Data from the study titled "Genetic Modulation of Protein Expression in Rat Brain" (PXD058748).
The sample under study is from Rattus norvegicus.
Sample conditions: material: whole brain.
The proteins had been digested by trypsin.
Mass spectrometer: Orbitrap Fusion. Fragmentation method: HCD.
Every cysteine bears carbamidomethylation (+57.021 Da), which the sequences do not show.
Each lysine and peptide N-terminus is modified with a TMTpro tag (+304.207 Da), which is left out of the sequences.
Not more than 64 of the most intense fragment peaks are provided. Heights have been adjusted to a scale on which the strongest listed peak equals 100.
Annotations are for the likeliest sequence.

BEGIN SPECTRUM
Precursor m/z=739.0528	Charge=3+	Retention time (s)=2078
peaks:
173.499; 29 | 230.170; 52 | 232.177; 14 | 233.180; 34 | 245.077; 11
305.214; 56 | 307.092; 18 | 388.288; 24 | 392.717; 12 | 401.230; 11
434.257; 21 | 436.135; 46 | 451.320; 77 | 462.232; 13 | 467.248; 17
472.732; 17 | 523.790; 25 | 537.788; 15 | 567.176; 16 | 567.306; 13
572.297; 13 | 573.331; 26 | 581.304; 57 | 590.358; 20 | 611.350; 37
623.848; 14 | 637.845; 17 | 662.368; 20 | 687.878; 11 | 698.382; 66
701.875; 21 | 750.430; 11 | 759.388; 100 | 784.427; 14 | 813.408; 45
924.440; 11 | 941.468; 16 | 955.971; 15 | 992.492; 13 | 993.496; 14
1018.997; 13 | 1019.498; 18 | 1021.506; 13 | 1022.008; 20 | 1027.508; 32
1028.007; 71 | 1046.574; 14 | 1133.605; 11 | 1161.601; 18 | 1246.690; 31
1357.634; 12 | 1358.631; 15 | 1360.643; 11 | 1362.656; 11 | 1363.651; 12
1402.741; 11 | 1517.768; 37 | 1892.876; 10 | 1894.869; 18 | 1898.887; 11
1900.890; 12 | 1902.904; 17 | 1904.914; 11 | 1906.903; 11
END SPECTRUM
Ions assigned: 451.320 -> y1 +K, 611.350 -> y2 +C, 698.382 -> y3 +S, 813.408 -> y4 +D, 941.468 -> y5 +Q, 434.257 -> b1 +E, 590.358 -> b2 +R, 401.230 -> b4(2+) +PN, 537.788 -> b6(2+) +CL, 1161.601 -> b7 +S, 581.304 -> b7(2+), 637.845 -> b8(2+) +L, 1402.741 -> b9 +Q, 701.875 -> b9(2+), 1517.768 -> b10 +D, 759.388 -> b10(2+), 924.440 -> y5-17, 462.232 -> y5-18(2+), 573.331 -> b2-17, 784.427 -> b4-17, 392.717 -> b4-17(2+), 472.732 -> b5-17(2+), 572.297 -> b7-18(2+), 1133.605 -> a7, 305.214 -> cleaved tag
Proposed sequence: ERPNCLSLQDSCK - 99%
PTMs: only the fixed ones | Cleavages seen: 10 of 12 | Source protein: GDNF family receptor alpha-1 (Gfra1, Q62997) | Location: 239-251 | Protein's organism: Rattus norvegicus